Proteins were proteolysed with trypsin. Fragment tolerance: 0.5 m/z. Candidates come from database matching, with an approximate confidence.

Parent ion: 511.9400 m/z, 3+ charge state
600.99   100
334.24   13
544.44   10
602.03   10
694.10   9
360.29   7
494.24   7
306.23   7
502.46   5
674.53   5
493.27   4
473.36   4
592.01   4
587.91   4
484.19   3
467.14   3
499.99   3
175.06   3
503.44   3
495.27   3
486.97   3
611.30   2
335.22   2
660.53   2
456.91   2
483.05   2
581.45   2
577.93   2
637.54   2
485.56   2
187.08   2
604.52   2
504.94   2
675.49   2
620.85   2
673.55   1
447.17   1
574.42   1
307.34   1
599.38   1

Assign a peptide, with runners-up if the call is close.
FWLDKIEELGQR [0.99]

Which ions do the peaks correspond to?
175.06: y1 | 306.23: a2 | 334.24: b2 | 360.29: y3 | 473.36: y4 | 486.97: y8²⁺ | 544.44: y9²⁺ | 587.91: b9²⁺ | 600.99: y10²⁺ | 694.10: y11²⁺

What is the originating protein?
ABC transporter domain-containing protein (A0A8W8LR65), residues 972 to 983; the same sequence is also encoded elsewhere (other genes: 1).